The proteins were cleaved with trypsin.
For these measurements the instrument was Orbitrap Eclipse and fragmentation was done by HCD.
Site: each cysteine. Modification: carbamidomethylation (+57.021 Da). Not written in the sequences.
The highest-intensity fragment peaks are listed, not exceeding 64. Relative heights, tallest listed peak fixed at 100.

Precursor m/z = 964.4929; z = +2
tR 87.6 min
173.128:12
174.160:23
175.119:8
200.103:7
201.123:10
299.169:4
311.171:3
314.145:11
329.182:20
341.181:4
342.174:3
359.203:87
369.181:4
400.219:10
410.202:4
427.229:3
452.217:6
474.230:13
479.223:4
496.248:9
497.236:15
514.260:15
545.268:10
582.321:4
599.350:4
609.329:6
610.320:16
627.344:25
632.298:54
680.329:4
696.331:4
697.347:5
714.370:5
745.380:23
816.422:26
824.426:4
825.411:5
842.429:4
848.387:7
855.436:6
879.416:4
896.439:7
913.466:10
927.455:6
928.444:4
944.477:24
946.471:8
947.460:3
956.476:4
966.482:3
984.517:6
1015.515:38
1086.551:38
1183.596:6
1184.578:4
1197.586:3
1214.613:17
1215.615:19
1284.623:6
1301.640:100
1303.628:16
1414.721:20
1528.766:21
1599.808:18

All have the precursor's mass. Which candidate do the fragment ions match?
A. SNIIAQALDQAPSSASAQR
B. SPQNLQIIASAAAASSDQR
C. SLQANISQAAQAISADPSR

C, i.e. SLQANISQAAQAISADPSR. Series b and y, matched ions: 3 for A, 1 for B and 25 for C.

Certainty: very strong, 99%
Fragment matches: a2 at 173.128; y1 at 175.119; internal QA at 200.103; b2 at 201.123; internal ANI at 299.169; b3-18 at 311.171; internal QAN at 314.145; b3 at 329.182; y3-17 at 342.174; y3 at 359.203; b4 at 400.219; internal LQAN at 427.229; y4 at 474.230; b5-18 at 496.248; b5-17 at 497.236; b5 at 514.260; y5 at 545.268; a6 at 599.350; b6-18 at 609.329; b6-17 at 610.320; b6 at 627.344; y6 at 632.298; b7-17 at 697.347; b7 at 714.370; y7 at 745.380; y8 at 816.422; b8-18 at 824.426; b8-17 at 825.411; b8 at 842.429; y17-18^2 at 855.436; b9-17 at 896.439; b9 at 913.466; y9-17 at 927.455; y9 at 944.477; b10 at 984.517; y10 at 1015.515; y11 at 1086.551; b12 at 1183.596; y12-17 at 1197.586; y12 at 1214.613; y12+i at 1215.615; y13-17 at 1284.623; y13 at 1301.640; y14 at 1414.721; y15 at 1528.766; y16 at 1599.808